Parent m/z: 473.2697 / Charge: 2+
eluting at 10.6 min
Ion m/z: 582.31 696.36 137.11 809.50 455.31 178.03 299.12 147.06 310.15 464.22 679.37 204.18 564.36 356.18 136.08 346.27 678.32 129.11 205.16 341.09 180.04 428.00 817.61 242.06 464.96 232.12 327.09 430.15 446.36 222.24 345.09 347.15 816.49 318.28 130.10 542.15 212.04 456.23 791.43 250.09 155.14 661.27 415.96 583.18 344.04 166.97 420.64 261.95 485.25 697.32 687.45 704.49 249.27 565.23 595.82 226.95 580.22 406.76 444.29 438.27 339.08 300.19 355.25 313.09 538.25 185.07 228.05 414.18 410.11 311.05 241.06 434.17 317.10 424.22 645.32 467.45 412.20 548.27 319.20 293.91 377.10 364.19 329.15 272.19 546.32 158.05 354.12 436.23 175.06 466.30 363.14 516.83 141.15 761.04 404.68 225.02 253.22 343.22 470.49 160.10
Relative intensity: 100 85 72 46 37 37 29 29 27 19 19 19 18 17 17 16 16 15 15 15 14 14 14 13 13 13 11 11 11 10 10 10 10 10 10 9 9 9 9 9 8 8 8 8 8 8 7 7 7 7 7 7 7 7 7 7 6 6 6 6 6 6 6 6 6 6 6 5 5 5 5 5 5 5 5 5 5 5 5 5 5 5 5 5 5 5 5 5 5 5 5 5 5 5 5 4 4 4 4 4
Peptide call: K[+8.0142]INPENSK[+8.0142]
Chance of being right: 99%
Alternative assignments: n/a
Modified residues: a heavy SILAC label on K1 and a heavy SILAC label on K8; Calculated monoisotopic mass: 944.5262 Da; Error: -1.4 ppm; Bond coverage: 7 of 7; Source protein: Nuclear migration protein nudC (NUDC, Q9Y266); Residues: 268-275; Organism: Homo sapiens; Observed mass: 944.525 Da; Residues the ladder does not order: none
Annotated peaks: 137.11 [y1-H2O], 155.14 [y1], 222.24 [a2], 232.12 [b2-H2O], 242.06 [y2], 250.09 [b2], 346.27 [b3-H2O], 356.18 [y3], 364.19 [b3], 444.29 [b4-NH3], 464.22 [parent-H2O^2], 485.25 [y4], 582.31 [y5], 583.18 [y5 13C], 678.32 [y6-H2O], 679.37 [y6-NH3], 687.45 [b6-NH3], 696.36 [y6], 697.32 [y6 13C], 704.49 [b6], 791.43 [b7], 809.50 [y7]

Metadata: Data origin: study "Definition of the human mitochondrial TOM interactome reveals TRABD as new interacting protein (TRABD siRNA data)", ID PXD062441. The biological material was derived from Homo sapiens. The sample: strain: HEK293 Flp-In T-REx; material: whole cell lysate; medium: SILAC DMEM high glucose with 10% dialyzed FBS; time: 72 h after siRNA transfection; silac mix: TRABD siRNA versus non-targeting siRNA. Protein cleavage by trypsin. The fragmentation method was HCD, and the measurements were made on Orbitrap Ascend. MS2 resolution: low (0.5 m/z tolerance).